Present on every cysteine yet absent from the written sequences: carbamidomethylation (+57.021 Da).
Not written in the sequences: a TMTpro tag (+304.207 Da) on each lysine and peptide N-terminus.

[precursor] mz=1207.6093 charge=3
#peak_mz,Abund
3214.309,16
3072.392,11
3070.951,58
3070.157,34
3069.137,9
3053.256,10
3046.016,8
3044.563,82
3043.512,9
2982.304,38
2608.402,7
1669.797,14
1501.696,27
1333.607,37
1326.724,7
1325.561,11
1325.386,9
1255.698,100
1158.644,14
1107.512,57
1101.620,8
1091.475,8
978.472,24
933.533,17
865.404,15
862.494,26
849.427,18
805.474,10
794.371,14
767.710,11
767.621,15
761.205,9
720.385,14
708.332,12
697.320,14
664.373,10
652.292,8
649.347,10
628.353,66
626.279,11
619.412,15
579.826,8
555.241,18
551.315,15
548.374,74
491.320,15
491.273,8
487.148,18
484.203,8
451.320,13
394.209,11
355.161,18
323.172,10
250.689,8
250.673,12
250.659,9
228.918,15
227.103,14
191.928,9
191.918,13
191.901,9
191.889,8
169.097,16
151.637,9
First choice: SEGAAEEQ(deam)PEPAPAPEQEAAAPGPAAGGEAPK
How sure: high, 99%
Other possibilities: none found
Elemental formula: C143[13C]14H244N36[15N]4O57
Monoisotopic mass: 3619.7775 Da
Intensity explained: 56%
Bond coverage: 18 of 31
Protein: Brain acid soluble protein 1 (Basp1, Q91XV3)
Protein positions: 92-123
Organism: Mus musculus
Precursor neutral mass: 3619.806 Da
Order not shown by the fragments: S1-A4, P9-E10, P11-A12, P13-A14, P15-A20, P24-A25, G28-E29
Fragment matches: 169.10 -> internal PA, 227.10 -> internal Q(deam)P, 323.17 -> internal APGP, 355.16 -> internal PEQ, 394.21 -> internal PGPAA, 451.32 -> y1, 484.20 -> internal PEQE, 548.37 -> y2, 551.32 -> y9++, 555.24 -> internal PEQEA, 579.83 -> y10++, 619.41 -> y3, 626.28 -> internal PEQEAA, 628.35 -> y11++, 649.35 -> b4, 652.29 -> internal PAPEQE, 720.39 -> b5, 805.47 -> y5, 849.43 -> b6, 862.49 -> y6, 933.53 -> y7, 978.47 -> b7, 1101.62 -> y9, 1107.51 -> b8, 1158.64 -> y10, 1255.70 -> y11, 1326.72 -> y12, 1333.61 -> b10, 1501.70 -> b12, 1669.80 -> b14

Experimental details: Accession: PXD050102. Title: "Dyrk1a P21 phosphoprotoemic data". Sample origin: Mus musculus. The sample: material: whole brain; time: postnatal day 21; extract: phosphopeptide immunoaffinity enrichment. The digesting enzyme was trypsin. Acquired on Orbitrap Fusion with HCD.